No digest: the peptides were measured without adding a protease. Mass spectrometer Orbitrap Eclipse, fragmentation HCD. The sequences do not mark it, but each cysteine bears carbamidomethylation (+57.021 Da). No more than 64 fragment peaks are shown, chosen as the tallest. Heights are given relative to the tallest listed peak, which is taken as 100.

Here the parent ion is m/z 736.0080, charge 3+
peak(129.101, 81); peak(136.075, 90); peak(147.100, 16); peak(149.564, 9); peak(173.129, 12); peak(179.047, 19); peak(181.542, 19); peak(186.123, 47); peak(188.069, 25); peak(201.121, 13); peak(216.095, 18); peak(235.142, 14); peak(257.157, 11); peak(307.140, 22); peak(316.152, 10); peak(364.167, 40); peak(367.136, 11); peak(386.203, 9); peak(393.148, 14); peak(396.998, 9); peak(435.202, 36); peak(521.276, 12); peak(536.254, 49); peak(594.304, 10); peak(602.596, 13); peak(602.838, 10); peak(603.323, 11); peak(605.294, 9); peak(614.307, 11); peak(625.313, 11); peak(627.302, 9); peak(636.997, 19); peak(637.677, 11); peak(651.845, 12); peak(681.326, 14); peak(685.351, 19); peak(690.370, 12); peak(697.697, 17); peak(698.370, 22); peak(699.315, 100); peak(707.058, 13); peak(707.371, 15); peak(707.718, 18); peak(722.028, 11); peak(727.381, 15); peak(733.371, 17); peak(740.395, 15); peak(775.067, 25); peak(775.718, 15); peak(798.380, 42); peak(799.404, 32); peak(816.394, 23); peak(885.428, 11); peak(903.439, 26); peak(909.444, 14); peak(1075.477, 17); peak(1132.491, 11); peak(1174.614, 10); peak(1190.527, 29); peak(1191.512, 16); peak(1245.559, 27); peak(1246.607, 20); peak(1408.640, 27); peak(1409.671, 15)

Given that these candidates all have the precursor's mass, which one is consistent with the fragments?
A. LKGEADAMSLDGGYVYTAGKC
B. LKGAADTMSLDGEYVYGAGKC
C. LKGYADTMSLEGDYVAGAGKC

A, which is LKGEADAMSLDGGYVYTAGKC. b and y ions that find a matching peak: 15 for A, 4 for B and 5 for C.

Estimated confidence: 99%
What each peak is: 136.075 imm. Y; 173.129 internal-SL-CO; 179.047 y1; 186.123 internal-KG; 201.121 internal-SL; 307.140 y2; 316.152 internal-SLD; 364.167 y3; 386.203 internal-KGEA; 435.202 y4; 536.254 y5; 614.307 b6; 685.351 b7; 699.315 y6; 798.380 y7; 816.394 b8; 885.428 b9-H2O; 903.439 b9; 1075.477 y10; 1190.527 y11; 1245.559 b13; 1408.640 b14